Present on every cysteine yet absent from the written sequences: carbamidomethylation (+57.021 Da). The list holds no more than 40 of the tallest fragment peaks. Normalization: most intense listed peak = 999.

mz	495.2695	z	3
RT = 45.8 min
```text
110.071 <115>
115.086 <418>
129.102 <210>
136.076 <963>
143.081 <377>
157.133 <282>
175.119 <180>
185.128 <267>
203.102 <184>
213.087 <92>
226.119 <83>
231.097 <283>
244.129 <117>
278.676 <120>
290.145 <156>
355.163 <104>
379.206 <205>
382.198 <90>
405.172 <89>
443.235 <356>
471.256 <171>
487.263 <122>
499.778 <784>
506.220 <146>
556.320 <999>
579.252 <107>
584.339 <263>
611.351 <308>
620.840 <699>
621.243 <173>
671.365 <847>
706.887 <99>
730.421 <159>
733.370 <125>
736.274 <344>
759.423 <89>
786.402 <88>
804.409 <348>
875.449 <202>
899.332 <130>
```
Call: AATEILQGGRPGTRG (99%)
Modifications: none
Molecular formula: C61H106N22O21
Calculated monoisotopic mass: 1482.7903 Da
Explained intensity: 53%
Bonds covered: 8 of 14
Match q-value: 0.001
Fragment matches:
ion	m/z
a2	115.086
b2	143.081
int TE-CO	203.102
int TE-H2O	213.087
b3-H2O	226.119
int TE	231.097
b3	244.129
b4-H2O	355.163
y8^2+	379.206
y9^2+	443.235
y5	487.263
y10^2+	499.778
y11^2+	556.320
y12^2+	620.840
y13^2+	671.365
y14^2+	706.887
Probable second peptide in the scan: AGKDVLYDDTDDR, 3+, precursor 494.89. Ions: y1 175.119, y2 290.145, y3 405.172, b5 471.256, y4 506.220, b6 584.339, y5 621.243, y6 736.274, y7 899.332

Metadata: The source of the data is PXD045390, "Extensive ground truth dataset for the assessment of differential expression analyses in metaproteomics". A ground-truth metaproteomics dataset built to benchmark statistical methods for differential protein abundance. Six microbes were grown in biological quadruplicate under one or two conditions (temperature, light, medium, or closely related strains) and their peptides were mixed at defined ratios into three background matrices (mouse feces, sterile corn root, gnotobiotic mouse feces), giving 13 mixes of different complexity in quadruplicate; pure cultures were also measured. Peptides were produced with trypsin as the protease. Note that the data were acquired on Orbitrap Exploris 480 with HCD fragmentation.